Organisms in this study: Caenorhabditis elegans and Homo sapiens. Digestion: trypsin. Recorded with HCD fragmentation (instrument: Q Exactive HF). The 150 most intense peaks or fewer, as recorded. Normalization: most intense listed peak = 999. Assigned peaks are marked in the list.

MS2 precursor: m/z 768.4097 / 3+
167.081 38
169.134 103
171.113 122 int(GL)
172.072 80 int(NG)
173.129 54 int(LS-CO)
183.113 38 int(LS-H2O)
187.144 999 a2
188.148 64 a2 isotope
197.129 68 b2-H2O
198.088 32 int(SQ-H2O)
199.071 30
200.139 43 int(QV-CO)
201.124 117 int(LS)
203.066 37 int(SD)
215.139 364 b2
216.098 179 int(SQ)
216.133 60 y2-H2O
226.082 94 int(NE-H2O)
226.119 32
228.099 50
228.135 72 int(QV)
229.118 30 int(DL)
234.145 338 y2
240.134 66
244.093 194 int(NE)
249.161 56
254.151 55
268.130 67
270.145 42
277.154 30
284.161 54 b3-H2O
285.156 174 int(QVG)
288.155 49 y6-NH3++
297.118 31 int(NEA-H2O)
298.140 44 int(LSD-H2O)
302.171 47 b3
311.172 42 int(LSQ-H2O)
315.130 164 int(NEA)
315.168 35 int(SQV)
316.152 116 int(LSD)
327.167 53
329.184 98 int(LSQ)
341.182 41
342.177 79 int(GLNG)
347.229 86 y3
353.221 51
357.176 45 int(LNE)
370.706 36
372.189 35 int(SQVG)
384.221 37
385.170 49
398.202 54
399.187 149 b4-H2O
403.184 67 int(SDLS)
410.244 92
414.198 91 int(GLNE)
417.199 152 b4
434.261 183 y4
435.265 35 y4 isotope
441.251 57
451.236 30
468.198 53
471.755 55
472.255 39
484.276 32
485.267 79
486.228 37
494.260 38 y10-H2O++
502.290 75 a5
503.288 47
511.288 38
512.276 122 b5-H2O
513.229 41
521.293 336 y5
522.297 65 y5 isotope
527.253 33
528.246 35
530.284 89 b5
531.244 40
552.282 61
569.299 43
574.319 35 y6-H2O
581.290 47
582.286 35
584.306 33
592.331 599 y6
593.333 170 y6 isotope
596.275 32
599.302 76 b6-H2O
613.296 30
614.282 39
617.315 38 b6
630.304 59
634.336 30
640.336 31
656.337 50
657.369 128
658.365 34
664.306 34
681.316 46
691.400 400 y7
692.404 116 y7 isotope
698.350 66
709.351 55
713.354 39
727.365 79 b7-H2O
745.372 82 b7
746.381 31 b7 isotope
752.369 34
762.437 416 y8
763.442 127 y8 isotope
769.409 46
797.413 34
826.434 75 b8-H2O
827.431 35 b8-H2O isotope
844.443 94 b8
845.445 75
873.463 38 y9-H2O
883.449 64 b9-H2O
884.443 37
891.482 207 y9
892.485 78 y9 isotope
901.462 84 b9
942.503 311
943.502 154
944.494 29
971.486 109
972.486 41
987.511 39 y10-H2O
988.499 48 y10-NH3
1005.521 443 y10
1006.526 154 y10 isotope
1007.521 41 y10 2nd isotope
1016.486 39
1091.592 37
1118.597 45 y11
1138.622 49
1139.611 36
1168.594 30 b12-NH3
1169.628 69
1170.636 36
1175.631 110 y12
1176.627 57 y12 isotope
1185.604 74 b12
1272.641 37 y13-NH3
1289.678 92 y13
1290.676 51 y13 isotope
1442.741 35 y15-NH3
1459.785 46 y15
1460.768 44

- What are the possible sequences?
  TLSDLSQVGLNGLNEAVASSISK
Confidence in the match: 0.99
Could also be: none
Probably mixed in: YLFNGQLSAGLPVPSTPQGISR/3 at m/z 768.08, with 277.154 (b2) | 657.369 (y6) | 845.445 (y8) | 942.503 (y9) | 1138.622 (y11)